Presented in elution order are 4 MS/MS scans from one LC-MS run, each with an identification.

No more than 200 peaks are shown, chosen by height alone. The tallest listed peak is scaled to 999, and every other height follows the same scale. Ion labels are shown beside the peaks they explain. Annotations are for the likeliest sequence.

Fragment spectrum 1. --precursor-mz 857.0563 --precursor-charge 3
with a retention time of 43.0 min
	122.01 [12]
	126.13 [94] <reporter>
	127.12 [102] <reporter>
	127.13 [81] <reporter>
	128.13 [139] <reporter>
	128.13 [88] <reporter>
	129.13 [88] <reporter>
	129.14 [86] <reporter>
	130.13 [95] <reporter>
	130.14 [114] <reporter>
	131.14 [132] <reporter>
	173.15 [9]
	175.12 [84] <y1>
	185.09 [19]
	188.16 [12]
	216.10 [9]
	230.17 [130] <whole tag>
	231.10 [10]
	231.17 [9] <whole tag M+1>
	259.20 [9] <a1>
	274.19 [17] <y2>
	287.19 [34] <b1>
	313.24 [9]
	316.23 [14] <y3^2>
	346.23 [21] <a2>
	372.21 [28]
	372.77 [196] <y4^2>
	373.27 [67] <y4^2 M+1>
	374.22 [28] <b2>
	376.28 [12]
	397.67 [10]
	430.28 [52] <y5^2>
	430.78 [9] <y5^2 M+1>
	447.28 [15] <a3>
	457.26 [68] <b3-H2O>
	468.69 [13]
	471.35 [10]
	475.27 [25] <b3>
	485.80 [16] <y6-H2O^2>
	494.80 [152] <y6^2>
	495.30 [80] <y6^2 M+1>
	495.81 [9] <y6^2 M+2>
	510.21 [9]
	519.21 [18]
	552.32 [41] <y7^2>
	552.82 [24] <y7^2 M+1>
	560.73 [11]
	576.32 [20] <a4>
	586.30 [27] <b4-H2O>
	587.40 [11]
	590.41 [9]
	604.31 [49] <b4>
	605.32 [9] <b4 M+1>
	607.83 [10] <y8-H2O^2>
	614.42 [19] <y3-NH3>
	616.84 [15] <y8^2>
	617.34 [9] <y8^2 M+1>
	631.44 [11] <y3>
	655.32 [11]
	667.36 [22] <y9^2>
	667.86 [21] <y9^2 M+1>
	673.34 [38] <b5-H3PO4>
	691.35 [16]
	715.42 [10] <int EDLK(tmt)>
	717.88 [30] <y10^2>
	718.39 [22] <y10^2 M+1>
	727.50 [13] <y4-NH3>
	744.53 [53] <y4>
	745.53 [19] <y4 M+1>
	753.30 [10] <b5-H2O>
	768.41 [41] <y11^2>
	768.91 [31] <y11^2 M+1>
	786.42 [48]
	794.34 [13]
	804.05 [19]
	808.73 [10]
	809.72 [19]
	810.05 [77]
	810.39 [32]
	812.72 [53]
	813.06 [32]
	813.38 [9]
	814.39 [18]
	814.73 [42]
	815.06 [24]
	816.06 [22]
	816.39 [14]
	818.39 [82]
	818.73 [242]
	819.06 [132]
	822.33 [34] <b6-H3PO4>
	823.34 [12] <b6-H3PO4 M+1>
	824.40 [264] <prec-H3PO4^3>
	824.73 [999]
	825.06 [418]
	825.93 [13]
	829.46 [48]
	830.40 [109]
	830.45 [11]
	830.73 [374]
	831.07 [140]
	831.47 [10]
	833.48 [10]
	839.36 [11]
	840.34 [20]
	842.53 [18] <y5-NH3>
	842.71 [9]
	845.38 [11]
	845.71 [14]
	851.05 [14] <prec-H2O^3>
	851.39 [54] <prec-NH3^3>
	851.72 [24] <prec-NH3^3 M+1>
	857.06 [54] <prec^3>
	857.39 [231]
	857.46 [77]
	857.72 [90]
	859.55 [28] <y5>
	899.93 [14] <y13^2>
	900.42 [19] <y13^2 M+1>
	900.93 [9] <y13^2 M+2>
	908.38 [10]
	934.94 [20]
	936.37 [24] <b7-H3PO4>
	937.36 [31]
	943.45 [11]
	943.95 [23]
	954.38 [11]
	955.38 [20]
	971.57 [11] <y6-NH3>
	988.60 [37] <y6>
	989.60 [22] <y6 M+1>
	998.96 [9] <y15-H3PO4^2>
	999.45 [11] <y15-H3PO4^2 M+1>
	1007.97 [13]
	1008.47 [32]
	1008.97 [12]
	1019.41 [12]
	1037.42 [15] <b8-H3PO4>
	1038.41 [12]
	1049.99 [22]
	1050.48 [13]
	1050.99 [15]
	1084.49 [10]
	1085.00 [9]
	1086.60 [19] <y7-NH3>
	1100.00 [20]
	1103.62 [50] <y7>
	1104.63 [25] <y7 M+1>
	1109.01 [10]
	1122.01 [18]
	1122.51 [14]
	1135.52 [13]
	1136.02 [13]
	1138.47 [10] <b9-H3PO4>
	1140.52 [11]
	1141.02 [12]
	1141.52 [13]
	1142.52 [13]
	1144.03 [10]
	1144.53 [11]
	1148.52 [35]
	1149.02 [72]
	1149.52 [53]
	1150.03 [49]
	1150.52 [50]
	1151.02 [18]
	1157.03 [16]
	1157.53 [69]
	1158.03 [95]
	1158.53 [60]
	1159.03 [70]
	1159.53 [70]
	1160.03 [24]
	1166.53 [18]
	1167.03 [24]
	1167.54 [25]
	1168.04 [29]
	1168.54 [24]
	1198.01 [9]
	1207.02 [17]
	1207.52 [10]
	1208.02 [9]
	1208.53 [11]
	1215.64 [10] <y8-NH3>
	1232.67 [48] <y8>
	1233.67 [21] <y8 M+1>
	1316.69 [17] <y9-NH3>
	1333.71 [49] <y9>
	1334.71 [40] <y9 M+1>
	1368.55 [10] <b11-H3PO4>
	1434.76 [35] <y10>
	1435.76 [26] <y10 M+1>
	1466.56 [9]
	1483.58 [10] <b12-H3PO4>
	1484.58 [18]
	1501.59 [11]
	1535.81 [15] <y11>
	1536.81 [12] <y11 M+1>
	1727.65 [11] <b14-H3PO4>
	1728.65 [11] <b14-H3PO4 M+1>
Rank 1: (tmt)-GSTES(ph)C(mmts)NTTTEDEDLK(tmt)VR
Confidence in the match: 85%
Other possibilities: (tmt)-GSTESC(mmts)NT(ph)TTEDEDLK(tmt)VR - 10%
Localization is not certain.
Calculated mass: 2568.1490 Da; Error: -0.8 ppm; Species: Mus musculus

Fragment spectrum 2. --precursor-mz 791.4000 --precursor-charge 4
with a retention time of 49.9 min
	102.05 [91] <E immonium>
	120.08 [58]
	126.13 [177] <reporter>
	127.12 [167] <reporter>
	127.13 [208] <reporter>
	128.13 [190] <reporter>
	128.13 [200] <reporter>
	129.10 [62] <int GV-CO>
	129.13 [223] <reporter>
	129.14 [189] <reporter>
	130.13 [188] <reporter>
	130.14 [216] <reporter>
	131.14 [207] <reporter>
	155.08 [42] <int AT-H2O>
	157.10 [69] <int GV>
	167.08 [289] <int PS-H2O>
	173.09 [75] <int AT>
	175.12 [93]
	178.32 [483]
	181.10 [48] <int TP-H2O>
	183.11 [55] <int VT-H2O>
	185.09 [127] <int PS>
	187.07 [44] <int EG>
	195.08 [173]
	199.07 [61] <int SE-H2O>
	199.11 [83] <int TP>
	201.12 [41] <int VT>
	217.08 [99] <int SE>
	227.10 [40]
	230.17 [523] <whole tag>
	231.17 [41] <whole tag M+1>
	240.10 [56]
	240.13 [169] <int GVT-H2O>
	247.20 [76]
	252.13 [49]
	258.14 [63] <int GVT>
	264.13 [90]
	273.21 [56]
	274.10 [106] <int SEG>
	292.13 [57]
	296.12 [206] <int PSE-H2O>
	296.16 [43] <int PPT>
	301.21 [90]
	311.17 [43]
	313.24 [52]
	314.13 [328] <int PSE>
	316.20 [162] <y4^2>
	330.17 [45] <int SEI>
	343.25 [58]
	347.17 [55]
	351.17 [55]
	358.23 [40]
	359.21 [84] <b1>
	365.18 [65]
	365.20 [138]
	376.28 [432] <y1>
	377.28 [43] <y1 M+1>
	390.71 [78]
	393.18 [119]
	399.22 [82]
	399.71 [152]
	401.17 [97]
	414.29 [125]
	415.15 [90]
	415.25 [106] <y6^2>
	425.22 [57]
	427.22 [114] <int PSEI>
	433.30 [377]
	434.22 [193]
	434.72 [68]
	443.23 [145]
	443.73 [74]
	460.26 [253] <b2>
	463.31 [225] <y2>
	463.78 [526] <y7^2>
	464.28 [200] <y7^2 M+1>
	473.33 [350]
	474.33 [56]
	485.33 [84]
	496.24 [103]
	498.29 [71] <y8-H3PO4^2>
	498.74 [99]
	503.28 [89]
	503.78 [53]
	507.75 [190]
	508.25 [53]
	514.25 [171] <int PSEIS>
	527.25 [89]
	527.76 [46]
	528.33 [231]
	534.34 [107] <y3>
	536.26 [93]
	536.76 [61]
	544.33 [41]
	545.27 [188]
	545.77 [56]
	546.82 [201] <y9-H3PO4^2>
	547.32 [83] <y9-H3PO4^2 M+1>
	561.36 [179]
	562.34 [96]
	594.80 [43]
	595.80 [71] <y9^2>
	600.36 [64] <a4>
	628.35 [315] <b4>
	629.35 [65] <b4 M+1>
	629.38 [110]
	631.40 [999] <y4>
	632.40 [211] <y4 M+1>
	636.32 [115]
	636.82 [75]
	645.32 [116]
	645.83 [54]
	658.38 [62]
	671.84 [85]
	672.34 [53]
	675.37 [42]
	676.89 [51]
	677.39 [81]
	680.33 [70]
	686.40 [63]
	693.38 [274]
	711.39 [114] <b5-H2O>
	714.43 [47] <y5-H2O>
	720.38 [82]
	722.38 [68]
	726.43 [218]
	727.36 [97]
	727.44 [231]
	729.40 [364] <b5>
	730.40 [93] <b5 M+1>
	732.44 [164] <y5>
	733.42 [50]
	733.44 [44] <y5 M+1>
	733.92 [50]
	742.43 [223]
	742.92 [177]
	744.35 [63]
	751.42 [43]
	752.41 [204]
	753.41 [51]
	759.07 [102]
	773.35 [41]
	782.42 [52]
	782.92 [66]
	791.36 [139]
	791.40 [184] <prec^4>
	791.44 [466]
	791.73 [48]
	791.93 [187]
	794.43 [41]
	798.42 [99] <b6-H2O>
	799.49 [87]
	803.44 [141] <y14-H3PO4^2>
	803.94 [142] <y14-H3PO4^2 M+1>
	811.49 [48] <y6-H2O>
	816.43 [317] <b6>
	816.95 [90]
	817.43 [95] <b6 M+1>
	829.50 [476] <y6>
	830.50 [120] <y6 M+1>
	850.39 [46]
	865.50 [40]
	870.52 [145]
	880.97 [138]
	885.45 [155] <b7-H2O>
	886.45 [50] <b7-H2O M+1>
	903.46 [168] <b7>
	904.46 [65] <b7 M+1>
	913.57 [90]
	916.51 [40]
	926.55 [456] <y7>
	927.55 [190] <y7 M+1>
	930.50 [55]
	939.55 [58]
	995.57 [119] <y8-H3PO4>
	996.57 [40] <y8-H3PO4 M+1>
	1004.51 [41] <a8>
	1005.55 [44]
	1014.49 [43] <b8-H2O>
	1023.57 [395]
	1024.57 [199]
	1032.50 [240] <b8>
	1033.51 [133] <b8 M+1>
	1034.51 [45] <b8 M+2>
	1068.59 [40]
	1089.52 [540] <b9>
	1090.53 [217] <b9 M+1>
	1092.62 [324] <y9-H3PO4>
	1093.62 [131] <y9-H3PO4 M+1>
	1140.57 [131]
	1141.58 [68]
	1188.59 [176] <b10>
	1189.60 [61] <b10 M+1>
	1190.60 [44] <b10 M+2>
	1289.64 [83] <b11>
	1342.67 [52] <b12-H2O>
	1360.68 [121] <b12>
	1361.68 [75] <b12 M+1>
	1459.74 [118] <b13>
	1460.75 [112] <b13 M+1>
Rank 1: (tmt)-ETPATSSEGVTAVPSEISPS(ph)PPTPASK(tmt)
Confidence in the match: 98%
Calculated mass: 3161.5787 Da; Error: -2.5 ppm; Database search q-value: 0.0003; Species: Mus musculus

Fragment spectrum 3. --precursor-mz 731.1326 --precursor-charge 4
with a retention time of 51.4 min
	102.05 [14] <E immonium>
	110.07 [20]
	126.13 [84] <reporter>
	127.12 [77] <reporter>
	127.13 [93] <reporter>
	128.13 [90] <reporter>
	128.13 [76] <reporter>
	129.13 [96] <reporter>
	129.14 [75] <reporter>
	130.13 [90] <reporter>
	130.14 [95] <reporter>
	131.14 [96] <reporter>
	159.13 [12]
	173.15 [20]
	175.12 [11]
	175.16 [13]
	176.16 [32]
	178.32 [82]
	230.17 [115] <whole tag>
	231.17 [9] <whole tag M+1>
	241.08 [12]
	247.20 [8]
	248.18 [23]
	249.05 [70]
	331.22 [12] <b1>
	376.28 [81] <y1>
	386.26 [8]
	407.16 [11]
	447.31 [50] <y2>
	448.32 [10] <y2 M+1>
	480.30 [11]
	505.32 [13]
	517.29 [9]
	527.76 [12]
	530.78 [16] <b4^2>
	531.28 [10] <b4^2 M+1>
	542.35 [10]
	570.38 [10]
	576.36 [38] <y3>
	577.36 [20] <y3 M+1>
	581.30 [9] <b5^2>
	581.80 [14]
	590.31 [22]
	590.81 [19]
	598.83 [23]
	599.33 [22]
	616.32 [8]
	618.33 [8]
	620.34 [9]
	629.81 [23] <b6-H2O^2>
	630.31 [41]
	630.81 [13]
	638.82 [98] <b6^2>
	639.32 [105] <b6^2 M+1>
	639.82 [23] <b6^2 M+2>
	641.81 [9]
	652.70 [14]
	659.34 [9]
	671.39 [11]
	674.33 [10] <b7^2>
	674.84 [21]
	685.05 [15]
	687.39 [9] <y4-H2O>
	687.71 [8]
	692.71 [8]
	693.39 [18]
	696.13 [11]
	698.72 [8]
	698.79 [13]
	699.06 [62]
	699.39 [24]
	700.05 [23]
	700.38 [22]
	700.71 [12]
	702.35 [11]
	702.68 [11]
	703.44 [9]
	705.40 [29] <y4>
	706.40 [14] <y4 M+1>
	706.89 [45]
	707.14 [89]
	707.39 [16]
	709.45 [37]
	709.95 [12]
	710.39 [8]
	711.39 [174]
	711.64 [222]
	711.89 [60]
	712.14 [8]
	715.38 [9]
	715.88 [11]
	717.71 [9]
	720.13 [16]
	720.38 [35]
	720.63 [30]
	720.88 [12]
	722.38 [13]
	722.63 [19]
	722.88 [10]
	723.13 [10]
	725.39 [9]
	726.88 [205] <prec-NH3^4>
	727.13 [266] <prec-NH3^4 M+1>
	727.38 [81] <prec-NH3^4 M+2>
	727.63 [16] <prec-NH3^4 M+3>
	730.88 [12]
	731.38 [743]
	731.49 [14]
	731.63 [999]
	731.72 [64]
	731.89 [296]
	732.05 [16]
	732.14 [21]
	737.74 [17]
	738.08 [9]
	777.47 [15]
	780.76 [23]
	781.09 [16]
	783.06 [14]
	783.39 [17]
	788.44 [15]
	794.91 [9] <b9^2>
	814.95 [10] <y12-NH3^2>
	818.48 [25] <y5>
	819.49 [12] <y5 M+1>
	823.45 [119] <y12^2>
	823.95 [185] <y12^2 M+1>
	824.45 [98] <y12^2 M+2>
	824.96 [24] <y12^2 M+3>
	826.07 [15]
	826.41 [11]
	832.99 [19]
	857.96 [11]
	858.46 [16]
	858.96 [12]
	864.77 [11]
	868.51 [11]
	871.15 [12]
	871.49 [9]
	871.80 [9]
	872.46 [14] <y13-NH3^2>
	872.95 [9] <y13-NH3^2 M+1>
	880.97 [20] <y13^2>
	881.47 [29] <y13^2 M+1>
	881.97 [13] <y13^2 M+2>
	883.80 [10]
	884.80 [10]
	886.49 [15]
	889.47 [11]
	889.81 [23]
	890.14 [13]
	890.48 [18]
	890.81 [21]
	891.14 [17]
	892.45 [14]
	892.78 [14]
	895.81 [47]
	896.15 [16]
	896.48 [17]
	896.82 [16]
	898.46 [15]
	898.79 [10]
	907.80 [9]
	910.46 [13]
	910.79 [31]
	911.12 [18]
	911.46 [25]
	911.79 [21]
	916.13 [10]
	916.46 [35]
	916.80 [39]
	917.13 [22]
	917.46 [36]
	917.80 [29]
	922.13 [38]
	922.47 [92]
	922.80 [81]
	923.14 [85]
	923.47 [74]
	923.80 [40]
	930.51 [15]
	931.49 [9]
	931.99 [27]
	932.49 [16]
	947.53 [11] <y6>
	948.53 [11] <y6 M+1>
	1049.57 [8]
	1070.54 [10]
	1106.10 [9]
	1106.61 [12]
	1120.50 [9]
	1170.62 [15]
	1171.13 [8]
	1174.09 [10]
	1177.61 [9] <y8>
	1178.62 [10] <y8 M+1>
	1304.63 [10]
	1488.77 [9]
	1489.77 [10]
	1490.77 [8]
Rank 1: (tmt)-TK(tmt)Y(ph)ETDAIQRTEELEEAK(tmt)
Confidence in the match: 98%
Calculated mass: 2920.5039 Da; Error: -0.9 ppm; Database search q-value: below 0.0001

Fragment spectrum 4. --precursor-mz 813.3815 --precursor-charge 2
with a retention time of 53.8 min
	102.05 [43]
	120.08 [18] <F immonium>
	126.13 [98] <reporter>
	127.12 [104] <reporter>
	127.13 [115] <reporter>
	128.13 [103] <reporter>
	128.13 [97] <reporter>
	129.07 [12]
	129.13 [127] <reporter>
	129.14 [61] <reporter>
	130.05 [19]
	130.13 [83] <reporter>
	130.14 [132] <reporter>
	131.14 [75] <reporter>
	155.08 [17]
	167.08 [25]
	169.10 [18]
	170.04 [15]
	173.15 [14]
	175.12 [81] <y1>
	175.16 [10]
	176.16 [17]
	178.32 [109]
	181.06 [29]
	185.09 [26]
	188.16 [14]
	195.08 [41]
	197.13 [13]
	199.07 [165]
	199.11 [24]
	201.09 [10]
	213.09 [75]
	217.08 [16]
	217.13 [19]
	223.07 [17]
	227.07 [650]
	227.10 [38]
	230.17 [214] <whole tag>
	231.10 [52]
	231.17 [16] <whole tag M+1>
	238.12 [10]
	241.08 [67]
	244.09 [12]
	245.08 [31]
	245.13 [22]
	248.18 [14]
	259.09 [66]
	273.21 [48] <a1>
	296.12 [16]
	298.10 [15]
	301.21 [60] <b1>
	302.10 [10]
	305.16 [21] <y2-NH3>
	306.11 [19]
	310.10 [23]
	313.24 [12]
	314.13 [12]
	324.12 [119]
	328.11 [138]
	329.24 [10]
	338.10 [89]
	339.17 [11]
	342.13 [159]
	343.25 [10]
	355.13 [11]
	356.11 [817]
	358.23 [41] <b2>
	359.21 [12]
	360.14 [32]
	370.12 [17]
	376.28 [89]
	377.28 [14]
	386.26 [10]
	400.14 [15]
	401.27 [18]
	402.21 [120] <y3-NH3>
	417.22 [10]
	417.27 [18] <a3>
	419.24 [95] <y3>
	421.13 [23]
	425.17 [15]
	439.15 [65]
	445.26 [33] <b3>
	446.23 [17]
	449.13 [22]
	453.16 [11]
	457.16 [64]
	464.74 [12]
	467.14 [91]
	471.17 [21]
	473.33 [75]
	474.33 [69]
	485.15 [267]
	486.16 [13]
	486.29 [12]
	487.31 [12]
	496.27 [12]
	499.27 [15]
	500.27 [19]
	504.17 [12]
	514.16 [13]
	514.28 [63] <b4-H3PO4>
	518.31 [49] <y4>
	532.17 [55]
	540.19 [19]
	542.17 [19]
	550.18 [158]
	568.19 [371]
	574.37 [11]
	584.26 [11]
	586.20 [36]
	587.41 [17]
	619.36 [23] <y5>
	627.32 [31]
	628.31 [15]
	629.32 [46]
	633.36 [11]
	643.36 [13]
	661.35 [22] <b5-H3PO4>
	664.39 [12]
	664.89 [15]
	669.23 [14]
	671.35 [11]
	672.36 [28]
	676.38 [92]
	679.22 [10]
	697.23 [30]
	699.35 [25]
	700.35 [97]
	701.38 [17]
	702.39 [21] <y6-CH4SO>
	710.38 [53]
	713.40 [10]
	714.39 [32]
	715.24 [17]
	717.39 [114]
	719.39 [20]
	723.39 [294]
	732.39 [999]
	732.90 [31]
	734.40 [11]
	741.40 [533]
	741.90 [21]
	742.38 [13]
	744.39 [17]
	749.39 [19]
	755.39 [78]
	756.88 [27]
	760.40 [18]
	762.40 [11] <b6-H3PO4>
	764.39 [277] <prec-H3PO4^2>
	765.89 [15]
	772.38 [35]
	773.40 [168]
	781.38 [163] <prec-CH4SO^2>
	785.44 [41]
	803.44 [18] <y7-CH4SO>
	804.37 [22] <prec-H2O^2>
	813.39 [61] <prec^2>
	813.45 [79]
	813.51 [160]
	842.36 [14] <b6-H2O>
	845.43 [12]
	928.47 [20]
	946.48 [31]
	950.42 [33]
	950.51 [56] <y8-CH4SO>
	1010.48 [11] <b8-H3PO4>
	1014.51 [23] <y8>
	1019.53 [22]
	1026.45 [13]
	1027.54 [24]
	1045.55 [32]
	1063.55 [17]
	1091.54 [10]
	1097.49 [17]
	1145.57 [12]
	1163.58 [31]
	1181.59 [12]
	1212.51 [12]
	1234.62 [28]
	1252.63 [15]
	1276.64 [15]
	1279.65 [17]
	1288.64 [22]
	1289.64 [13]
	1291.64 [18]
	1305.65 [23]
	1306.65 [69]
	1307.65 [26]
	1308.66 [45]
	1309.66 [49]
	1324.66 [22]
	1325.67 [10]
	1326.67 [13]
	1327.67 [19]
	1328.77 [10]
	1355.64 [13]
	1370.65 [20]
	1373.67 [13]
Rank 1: (tmt)-AGSS(ph)FTM(ox)TVPFR
Confidence in the match: 85%
Calculated mass: 1624.7523 Da; Error: -2.4 ppm; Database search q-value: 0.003; Species: Mus musculus

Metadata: This one is from Mus musculus. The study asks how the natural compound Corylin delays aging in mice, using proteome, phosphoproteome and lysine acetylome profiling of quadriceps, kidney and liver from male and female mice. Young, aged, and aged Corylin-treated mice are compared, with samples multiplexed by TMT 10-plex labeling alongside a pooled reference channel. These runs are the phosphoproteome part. The sample: strain: C57BL/6J; material: quadriceps muscle; extract: TiO2 phosphopeptide enrichment (acetyl-lysine flow-through); sex: female; mixed groups: young, aged, aged + Corylin, pooled reference. The digestion used trypsin. These spectra were measured on Orbitrap Fusion Lumos.